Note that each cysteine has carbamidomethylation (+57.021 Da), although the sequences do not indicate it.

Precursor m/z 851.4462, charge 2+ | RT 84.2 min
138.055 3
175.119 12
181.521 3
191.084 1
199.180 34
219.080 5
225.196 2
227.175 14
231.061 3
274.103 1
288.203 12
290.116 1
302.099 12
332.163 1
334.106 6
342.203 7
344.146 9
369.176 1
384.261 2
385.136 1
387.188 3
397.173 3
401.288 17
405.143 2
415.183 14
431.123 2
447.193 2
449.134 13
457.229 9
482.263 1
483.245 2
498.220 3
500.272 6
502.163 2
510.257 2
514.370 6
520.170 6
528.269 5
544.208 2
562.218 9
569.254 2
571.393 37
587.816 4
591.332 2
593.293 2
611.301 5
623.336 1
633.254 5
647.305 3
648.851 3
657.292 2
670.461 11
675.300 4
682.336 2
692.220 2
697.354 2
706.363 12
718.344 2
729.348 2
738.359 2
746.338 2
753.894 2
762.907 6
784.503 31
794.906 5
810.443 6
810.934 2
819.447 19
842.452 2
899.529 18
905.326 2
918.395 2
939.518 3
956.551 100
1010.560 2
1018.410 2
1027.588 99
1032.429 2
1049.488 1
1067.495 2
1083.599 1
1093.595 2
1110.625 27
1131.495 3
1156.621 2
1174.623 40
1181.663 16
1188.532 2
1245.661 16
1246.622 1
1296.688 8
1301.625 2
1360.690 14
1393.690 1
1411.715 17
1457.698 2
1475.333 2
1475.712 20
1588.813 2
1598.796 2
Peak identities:
- 175.12: y1 +R
- 288.20: y2 +L
- 401.29: y3 +L
- 514.37: y4 +L
- 571.39: y5 +G
- 670.46: y6 +V
- 784.50: y7 +N
- 899.53: y8 +D
- 956.55: y9 +G
- 1027.59: y10 +A
- 1174.62: y11 +M[Oxidation]
- 587.82: y11 2+
- 1245.66: y12 +A
- 623.34: y12 2+
- 1360.69: y13 +D
- 1475.71: y14 +D
- 738.36: y14 2+
- 1588.81: y15 +L
- 794.91: y15 2+
- 227.18: b2 +IL
- 342.20: b3 +D
- 457.23: b4 +D
- 528.27: b5 +A
- 675.30: b6 +M[Oxidation]
- 746.34: b7 +A
- 918.40: b9 +GD
- 1032.43: b10 +N
- 1131.50: b11 +V
- 384.26: y3-NH3
- 939.52: y9-NH3
- 1010.56: y10-NH3
- 1110.63: y11-CH4SO
- 1156.62: y11-H2O
- 1181.66: y12-CH4SO
- 591.33: y12-CH4SO 2+
- 1296.69: y13-CH4SO
- 1411.72: y14-CH4SO
- 1457.70: y14-H2O
- 706.36: y14-CH4SO 2+
- 762.91: y15-CH4SO 2+
- 510.26: b5-H2O
- 611.30: b6-CH4SO
- 657.29: b6-H2O
- 682.34: b7-CH4SO
- 1067.50: b11-CH4SO
- 199.18: a2
- 500.27: a5
- 647.31: a6
- 718.34: a7
- 819.45: prec-CH4SO 2+
- 191.08: int(AM[Oxidation]-CO)
- 219.08: int(AM[Oxidation])
- 231.06: int(DD)
- 290.12: int(AM[Oxidation]A)
- 302.10: int(DDA)
- 334.11: int(DAM[Oxidation])
- 344.15: int(LDD)
- 405.14: int(DAM[Oxidation]A)
- 415.18: int(LDDA)
- 449.13: int(DDAM[Oxidation])
Putative peptide: ILDDAM[Oxidation]AGDNVGLLLR [0.99]
Monoisotopic mass: 1700.8767 Da
Cleavages seen: 15 of 15
Order taken from the database: none

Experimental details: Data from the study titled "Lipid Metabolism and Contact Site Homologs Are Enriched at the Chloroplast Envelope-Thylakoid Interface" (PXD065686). Biological source: Lathyrus oleraceus. Recorded for this sample: material: chloroplast membrane fraction; extract: sucrose gradient membrane fraction, in-gel tryptic digest. Digestion: trypsin. Measured on Orbitrap Eclipse.